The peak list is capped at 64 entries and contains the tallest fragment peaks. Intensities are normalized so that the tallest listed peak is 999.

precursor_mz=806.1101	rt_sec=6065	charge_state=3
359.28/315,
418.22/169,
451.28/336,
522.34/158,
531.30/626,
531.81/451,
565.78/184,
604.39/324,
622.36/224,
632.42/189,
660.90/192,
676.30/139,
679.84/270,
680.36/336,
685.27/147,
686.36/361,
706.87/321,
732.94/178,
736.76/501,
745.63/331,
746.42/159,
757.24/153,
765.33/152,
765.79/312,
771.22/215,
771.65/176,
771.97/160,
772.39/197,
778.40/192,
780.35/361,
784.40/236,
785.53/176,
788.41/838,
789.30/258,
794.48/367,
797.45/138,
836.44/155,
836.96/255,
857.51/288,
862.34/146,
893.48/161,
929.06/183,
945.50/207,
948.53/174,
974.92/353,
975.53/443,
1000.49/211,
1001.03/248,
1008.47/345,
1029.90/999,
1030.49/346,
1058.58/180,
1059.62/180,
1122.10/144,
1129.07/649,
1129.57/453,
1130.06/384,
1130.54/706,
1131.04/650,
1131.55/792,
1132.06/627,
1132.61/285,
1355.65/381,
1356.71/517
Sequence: [TMTpro]-LWSVRDPAEIAEIASDLAR [99%]
Modifications: a TMTpro tag on the N-terminus
Theoretical neutral mass: 2415.3083 Da
Precursor error: +0.1 ppm
Explained intensity: 28%
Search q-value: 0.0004
Protein match: HTH domain of SpoOJ/ParA/ParB/repB family protein (KY5_1692, A0A291Q4K7)
Position in protein: 193-211
Organism: Streptomyces formicae
Measured neutral mass: 2415.308 Da
Order not fixed by the main ion series: S3-D6, P7-E9, A14-D16, L17-A18
Peaks accounted for: y3+ +LAR at 359.28 | y6+ +ASD at 632.42 | y7+ +I at 745.63 | y9+ +AE at 945.50 | y10+ +I at 1058.58 | y13+ +PAE at 1355.65 | y18++ at 1000.49 | b1+ +[TMTpro]-L at 418.22 | b2+ +W at 604.39 | b6++ at 531.30 | b9++ +PAE at 680.36 | b10++ +I at 736.76 | b11++ +A at 771.97 | b12++ +E at 836.44 | b13++ +I at 893.48 | b16++ +ASD at 1029.90 | b18++ +LA at 1122.10 | y8-NH3+ at 857.51

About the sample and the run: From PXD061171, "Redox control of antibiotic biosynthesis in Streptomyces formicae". Organism: Streptomyces formicae. Sample conditions: material: whole-cell biomass; medium: SFM agar; time: 5 days growth. The enzyme used for digestion was trypsin. How were the spectra acquired? On Orbitrap Eclipse, using CID. Expect fragment mass errors of up to 0.5 m/z.